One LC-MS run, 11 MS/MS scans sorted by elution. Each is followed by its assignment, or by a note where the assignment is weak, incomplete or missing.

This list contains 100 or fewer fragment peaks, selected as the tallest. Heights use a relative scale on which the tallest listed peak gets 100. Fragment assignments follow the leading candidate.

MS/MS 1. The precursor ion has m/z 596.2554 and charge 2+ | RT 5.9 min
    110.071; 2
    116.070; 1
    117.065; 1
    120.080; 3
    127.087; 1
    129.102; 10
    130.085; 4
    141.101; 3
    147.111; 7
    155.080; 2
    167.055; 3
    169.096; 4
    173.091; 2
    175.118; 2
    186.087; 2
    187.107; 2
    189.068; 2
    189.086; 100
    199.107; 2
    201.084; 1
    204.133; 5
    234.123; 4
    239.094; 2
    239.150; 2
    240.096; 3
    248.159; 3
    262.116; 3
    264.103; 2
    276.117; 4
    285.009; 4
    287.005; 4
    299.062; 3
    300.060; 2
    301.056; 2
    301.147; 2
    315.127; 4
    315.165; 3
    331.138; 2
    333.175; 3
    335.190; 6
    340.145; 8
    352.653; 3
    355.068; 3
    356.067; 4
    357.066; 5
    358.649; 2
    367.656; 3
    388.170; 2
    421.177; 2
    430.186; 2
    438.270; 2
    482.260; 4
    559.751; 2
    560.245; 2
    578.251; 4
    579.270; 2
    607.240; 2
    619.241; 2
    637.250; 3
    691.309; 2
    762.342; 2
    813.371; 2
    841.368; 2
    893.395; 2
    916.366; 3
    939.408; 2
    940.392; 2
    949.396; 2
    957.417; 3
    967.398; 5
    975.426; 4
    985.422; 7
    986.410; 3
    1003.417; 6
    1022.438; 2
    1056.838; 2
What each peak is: no assignments
ID: no peptide assigned

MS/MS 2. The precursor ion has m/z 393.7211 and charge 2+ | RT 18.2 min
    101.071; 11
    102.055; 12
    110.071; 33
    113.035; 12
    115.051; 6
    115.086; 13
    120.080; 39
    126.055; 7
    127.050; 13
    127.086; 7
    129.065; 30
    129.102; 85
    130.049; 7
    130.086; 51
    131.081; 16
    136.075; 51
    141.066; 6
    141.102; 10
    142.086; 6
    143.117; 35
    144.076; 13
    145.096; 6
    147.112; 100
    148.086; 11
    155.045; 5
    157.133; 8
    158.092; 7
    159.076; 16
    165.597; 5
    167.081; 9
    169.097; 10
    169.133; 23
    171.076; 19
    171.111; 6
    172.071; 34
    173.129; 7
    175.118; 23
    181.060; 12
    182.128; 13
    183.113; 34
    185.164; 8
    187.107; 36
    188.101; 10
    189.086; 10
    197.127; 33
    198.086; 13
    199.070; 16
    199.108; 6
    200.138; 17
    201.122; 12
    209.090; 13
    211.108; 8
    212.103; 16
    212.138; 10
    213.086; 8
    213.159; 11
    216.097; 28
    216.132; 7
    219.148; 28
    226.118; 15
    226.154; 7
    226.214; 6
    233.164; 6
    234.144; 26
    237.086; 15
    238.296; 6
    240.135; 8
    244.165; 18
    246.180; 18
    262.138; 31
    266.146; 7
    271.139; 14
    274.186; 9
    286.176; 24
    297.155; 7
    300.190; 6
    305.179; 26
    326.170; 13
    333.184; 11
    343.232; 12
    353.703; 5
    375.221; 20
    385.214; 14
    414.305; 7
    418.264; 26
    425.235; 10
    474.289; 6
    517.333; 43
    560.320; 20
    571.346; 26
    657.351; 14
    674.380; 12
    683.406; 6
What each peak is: 147.11 [y1 +K] | 262.14 [y2 +D] | 375.22 [y3 +L] | 474.29 [y4 +V] | 571.35 [y5 +P] | 286.18 [y5(2+)] | 216.10 [b2 +TN] | 129.10 [y1-H2O] | 130.09 [y1-NH3] | 198.09 [b2-H2O] | 199.07 [b2-NH3] | 188.10 [a2] | 425.24 [PVLD internal]
ID: TNPVLDK - 75% / another sequence or form - 25%

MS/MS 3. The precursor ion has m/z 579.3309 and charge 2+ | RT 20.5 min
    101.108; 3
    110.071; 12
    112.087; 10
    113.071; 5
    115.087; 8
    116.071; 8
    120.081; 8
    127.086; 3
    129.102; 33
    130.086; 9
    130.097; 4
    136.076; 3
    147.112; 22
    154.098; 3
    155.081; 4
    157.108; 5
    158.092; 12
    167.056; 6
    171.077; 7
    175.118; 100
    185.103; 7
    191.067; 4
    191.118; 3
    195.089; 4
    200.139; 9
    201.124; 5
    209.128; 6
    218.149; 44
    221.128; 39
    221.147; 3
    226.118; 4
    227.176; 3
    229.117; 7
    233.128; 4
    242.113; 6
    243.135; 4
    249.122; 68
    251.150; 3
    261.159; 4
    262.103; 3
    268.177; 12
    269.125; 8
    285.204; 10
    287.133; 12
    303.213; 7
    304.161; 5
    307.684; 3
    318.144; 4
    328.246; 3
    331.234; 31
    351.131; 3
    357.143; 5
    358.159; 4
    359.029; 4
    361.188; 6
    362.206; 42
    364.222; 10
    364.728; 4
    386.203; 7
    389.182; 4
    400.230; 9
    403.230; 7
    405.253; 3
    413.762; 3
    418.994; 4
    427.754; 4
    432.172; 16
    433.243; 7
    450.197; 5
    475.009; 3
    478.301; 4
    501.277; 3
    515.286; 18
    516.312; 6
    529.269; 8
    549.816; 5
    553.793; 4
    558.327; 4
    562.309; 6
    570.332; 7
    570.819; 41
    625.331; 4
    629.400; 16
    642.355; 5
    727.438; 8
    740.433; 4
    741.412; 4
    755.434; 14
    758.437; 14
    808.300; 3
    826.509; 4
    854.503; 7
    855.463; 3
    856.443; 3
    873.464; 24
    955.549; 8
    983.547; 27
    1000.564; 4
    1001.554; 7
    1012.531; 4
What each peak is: no assignments
ID: unidentified

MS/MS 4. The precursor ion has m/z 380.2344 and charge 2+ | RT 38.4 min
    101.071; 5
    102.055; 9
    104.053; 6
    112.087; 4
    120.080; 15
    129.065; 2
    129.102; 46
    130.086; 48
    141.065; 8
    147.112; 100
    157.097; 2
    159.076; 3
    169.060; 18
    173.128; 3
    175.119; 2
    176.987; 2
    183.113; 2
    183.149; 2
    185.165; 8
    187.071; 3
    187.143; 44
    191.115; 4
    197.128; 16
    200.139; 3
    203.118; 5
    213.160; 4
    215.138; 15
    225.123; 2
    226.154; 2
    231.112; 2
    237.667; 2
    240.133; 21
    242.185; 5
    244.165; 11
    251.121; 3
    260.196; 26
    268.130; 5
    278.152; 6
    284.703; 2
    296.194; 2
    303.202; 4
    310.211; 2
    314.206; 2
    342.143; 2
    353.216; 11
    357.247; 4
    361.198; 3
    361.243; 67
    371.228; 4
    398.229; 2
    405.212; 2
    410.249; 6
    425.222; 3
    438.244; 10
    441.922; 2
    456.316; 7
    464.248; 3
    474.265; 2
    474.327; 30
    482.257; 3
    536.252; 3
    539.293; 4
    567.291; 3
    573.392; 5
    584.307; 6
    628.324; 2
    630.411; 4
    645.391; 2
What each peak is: 147.11 [y1 +K] | 260.20 [y2 +I] | 361.24 [y3 +T] | 474.33 [y4 +I] | 237.67 [y4(2+)] | 573.39 [y5 +V] | 630.41 [y6 +G] | 187.07 [b2 +EG] | 129.10 [y1-H2O] | 130.09 [y1-NH3] | 242.19 [y2-H2O] | 456.32 [y4-H2O] | 169.06 [b2-H2O] | 268.13 [b3-H2O] | 482.26 [b5-H2O] | 102.06 [a1] | 159.08 [a2] | 371.23 [p-H2O(2+)] | 157.10 [GV internal] | 185.17 [VI-CO internal] | 187.14 [IT-CO internal] | 197.13 [IT-H2O internal] | 213.16 [VI internal] | 215.14 [IT internal] | 296.19 [VIT-H2O internal] | 314.21 [VIT internal]
ID: EGVITIK - 95%
Modifications: none
Chemical formula: C34H62N8O11

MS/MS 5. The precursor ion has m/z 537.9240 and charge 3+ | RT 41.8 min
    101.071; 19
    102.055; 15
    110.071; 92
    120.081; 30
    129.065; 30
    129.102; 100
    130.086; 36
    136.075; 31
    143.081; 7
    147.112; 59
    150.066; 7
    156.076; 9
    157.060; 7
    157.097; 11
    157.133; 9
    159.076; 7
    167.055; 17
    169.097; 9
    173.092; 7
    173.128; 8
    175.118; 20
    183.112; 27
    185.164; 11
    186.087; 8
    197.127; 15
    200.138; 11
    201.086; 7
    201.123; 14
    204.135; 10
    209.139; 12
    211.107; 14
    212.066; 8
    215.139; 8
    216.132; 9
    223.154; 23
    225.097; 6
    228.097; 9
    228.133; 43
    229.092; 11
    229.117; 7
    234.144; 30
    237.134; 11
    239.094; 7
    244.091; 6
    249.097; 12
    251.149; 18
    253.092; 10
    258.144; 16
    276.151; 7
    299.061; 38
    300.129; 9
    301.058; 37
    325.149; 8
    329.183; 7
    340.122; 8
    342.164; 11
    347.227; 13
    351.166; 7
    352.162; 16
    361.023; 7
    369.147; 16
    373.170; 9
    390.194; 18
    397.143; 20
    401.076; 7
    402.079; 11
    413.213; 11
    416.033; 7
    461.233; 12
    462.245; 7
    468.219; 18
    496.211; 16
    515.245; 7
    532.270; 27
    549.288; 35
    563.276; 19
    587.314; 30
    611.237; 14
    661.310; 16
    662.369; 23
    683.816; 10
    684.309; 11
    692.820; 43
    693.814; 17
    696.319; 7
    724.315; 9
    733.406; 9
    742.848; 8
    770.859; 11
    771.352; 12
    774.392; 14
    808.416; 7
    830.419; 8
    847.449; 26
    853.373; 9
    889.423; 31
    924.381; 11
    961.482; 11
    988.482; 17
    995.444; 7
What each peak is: no assignments
ID: none found

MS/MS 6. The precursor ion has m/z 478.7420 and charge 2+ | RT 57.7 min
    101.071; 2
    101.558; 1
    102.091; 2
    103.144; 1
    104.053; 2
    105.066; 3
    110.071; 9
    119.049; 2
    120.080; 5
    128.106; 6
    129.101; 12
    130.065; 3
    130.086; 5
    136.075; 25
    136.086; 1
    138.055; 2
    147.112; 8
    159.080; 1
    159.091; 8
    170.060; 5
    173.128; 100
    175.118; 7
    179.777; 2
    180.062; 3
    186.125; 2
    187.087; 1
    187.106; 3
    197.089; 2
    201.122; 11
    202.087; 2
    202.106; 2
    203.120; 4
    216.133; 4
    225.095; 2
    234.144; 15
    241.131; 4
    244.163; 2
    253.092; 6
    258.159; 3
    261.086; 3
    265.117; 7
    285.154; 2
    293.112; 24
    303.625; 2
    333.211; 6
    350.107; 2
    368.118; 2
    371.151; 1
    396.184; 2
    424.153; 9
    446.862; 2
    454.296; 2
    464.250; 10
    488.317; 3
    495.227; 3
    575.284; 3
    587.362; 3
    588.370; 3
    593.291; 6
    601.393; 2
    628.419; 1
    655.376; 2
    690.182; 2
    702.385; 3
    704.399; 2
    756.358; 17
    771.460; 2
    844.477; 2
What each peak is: 147.11 [y1 +K] | 234.14 [y2 +S] | 333.21 [y3 +V] | 464.25 [y4 +M] | 593.29 [y5 +E] | 756.36 [y6 +Y] | 201.12 [b2 +SI] | 129.10 [y1-H2O] | 130.09 [y1-NH3] | 216.13 [y2-H2O] | 575.28 [y5-H2O] | 173.13 [a2] | 187.11 [VS internal] | 265.12 [YE-CO internal] | 293.11 [YE internal] | 424.15 [YEM internal] | 104.05 [imm. M] | 136.08 [imm. Y]
ID: SIYEMVSK - 98%
Modifications: none
Chemical formula: C42H69N9O14S
From protein: Rab family GTPase (DASC09_030390, A0AAV5QMN9)

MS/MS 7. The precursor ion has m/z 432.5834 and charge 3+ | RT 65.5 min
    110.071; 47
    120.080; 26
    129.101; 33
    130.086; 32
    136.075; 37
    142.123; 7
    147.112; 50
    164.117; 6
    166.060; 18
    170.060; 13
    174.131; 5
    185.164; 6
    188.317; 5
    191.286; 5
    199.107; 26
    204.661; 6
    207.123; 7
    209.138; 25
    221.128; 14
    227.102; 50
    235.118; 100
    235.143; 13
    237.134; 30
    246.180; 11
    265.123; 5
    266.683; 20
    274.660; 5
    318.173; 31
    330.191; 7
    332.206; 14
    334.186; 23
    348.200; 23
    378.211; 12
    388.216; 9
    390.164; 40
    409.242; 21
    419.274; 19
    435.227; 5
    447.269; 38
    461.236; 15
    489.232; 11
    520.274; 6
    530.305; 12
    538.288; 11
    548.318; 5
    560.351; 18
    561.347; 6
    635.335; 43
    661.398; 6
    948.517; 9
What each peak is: no assignments
ID: no peptide assigned

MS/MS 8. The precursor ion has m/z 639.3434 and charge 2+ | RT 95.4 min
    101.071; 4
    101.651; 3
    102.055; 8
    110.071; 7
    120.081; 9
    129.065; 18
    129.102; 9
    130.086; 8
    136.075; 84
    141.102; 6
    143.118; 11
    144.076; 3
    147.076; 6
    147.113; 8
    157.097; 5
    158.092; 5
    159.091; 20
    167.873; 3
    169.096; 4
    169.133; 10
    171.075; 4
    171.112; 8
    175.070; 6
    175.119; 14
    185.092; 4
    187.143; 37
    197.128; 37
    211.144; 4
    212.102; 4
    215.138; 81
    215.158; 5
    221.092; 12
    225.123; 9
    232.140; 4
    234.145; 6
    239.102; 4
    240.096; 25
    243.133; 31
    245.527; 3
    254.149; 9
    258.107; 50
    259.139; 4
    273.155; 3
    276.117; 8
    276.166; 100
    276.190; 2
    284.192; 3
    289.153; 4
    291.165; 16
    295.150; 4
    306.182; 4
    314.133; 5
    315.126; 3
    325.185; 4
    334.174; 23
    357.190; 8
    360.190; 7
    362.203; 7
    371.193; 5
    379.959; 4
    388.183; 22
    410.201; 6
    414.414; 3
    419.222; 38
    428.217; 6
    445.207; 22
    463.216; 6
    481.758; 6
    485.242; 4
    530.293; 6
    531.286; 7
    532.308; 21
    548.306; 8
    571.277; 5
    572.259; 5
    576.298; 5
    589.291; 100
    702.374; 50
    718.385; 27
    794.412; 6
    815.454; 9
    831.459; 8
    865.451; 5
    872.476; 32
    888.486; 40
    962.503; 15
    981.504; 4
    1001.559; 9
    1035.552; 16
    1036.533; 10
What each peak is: 175.12 [y1 +R] | 276.17 [y2 +T] | 589.29 [y5 +PTD] | 295.15 [y5(2+)] | 702.37 [y6 +I] | 815.45 [y7 +I] | 872.48 [y8 +G] | 243.13 [b2 +EL] | 463.22 [b4 +YG] | 576.30 [b5 +I] | 158.09 [y1-NH3] | 259.14 [y2-NH3] | 571.28 [y5-H2O] | 572.26 [y5-NH3] | 225.12 [b2-H2O] | 388.18 [b3-H2O] | 445.21 [b4-H2O] | 102.06 [a1] | 215.14 [a2] | 548.31 [a5] | 143.12 [GI-CO internal] | 171.11 [GI internal] | 211.14 [IP internal] | 221.09 [YG internal] | 314.13 [PTD internal] | 334.17 [LYG internal] | 136.08 [imm. Y]
ID: ELYGIIPTDTR - 98%
Modifications: none
Chemical formula: C57H92N14O19

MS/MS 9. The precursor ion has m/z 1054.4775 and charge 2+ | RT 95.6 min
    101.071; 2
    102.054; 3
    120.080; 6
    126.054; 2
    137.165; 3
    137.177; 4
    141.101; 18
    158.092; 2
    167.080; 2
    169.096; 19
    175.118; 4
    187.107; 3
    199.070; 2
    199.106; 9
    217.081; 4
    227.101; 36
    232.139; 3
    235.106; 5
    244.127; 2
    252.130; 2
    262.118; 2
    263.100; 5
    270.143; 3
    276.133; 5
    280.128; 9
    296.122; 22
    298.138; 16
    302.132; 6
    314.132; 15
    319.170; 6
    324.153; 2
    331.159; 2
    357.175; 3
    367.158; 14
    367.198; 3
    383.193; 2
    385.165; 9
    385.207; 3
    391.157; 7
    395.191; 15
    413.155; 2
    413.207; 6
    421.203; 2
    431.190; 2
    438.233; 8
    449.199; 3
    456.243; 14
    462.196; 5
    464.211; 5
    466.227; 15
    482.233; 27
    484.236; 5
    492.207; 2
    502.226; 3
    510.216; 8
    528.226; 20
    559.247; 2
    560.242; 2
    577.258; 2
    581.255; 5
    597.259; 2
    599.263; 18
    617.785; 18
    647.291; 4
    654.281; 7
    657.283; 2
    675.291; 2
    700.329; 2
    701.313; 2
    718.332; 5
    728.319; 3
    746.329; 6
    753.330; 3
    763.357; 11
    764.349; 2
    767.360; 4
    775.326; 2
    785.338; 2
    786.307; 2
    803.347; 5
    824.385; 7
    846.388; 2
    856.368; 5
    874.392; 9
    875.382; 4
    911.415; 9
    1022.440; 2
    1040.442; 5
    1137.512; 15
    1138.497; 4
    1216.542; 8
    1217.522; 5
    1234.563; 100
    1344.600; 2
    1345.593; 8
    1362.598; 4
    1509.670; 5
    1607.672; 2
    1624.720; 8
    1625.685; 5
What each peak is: no assignments
ID: unidentified

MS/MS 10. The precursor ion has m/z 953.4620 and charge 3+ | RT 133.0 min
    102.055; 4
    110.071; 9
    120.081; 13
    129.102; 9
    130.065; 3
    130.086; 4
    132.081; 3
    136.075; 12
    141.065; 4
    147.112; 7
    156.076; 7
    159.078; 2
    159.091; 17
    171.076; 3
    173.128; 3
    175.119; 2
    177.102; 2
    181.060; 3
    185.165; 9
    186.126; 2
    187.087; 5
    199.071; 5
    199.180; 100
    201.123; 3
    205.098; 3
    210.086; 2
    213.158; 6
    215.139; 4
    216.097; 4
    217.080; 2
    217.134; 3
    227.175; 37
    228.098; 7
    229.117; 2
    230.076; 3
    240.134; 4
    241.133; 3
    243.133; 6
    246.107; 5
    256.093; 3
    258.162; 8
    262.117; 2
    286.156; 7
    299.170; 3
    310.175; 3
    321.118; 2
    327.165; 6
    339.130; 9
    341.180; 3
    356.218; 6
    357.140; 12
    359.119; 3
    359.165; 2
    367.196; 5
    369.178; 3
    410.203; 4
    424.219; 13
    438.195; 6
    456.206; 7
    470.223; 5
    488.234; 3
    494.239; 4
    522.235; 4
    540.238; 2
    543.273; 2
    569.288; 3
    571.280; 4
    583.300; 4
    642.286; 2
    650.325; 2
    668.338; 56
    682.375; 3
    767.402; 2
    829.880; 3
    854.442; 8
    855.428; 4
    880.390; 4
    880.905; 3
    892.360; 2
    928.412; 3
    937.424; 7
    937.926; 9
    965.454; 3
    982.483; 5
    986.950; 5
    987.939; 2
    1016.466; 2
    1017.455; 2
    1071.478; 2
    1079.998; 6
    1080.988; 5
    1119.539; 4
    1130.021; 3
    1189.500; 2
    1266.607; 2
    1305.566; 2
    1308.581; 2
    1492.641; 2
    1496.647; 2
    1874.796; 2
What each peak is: no assignments
ID: none found

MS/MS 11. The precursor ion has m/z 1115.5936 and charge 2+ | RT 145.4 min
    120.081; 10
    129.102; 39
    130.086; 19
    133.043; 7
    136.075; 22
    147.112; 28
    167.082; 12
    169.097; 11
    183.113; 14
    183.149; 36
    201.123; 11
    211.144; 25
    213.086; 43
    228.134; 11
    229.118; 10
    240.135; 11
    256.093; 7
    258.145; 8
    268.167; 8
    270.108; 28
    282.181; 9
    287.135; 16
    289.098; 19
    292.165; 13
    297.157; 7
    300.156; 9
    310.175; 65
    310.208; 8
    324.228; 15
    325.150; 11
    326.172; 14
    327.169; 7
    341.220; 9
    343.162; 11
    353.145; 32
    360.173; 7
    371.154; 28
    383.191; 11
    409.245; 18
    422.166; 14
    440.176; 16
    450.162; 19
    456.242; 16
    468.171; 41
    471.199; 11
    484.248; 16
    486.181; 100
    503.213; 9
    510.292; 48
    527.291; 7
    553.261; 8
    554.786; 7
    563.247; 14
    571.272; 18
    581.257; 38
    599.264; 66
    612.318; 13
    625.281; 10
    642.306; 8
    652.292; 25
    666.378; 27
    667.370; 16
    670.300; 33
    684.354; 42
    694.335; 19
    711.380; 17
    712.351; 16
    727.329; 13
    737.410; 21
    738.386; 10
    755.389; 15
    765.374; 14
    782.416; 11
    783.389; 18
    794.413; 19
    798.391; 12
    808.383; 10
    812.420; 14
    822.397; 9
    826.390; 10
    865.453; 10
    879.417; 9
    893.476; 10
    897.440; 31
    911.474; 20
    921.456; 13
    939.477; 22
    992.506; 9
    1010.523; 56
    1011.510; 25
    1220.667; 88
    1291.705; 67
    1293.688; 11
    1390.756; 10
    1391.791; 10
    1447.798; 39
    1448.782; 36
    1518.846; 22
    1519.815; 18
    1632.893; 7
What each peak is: no assignments
ID: unidentified

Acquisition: Enzyme used for proteolysis: trypsin. MS instrument: Q Exactive | fragmentation: HCD.